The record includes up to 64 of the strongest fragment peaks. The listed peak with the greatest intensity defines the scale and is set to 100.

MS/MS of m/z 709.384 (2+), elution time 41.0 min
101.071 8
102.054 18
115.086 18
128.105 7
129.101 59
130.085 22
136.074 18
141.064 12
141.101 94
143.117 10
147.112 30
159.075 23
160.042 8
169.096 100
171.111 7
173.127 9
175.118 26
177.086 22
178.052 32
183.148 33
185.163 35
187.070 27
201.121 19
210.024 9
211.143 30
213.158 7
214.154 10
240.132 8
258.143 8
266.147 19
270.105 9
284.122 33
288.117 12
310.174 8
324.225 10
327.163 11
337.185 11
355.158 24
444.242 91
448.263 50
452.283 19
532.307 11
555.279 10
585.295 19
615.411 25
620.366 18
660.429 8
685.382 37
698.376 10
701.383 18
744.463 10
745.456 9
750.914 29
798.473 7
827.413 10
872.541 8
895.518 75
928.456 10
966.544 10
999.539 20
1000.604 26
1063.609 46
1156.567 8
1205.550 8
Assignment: GEPAPAPLLQPAEK
Estimated confidence: secure, 99%
Mods: none
Bond coverage: 8 of 13
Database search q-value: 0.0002
What each peak is: imm. Q at 101.071, imm. E at 102.054, y1-H2O at 129.101, y1-NH3 at 130.085, y1 at 147.112, a2 at 159.075, b2 at 187.070, internal APA at 240.132, y2-H2O at 258.143, internal PAP at 266.147, b3 at 284.122, internal PLL at 324.225, a4 at 327.163, internal PAPA at 337.185, b4 at 355.158, y4 at 444.242, y8^2 at 448.263, internal PLLQ at 452.283, y10^2 at 532.307, y5-NH3 at 555.279, y6 at 685.382, y7 at 798.473, y8 at 895.518, y10 at 1063.609

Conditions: Species of origin: Streptomyces coelicolor A3(2). Conditions of this sample: strain: A3(2); material: 70S ribosome fraction; genotype: wild type; treatment: untreated. The peptides come from proteins digested with trypsin. Mass spectrometer Q Exactive, fragmentation HCD.